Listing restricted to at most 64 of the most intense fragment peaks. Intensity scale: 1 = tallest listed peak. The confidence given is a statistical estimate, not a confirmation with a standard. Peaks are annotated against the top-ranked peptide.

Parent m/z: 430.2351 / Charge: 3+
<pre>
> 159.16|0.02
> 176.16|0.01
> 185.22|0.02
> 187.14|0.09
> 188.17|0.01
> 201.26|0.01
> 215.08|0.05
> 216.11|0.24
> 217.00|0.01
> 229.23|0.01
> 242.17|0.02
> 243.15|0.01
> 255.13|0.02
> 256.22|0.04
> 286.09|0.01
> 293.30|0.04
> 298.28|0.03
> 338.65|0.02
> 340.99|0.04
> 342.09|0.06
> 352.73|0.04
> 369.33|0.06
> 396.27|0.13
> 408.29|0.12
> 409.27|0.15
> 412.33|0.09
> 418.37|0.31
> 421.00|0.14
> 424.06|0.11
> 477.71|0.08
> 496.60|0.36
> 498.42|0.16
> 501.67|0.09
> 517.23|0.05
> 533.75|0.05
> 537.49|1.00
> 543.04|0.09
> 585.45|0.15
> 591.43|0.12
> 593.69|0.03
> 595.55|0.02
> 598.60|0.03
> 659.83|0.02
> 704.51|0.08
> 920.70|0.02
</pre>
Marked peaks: 185.22 (y1 +R[+10.0083]) | 256.22 (y2 +A) | 369.33 (y3 +I) | 498.42 (y4 +E) | 585.45 (y5 +S) | 293.30 (y5++) | 591.43 (b4) | 704.51 (b5 +L) | 352.73 (b5++) | 396.27 (b6++ +S) | 517.23 (b8++ +EI) | 340.99 (y6-H2O++)
Peptide: R[+10.0083]FYNLSEIAR[+10.0083] (0.99)
Modified residues: a heavy SILAC label on R1 and a heavy SILAC label on R10; Elemental formula: C45[13C]12H89N9[15N]8O16; Theoretical neutral mass: 1287.6839 Da; Explained intensity: 22%; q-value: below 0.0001; Neutral mass: 1287.683 Da; Order taken from the database: R1-N4

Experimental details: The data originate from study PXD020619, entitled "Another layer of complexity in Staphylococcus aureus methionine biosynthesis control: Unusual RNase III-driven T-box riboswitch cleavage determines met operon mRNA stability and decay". Taxonomy: Staphylococcus aureus subsp. aureus str. Newman. Sample conditions: strain: Newman; material: cells; medium: chemically defined medium without methionine; treatment: methionine addition after methionine deprivation; dose: 10 mM methionine. Proteins were digested with trypsin. The fragment scans are low resolution (about ±0.5 m/z).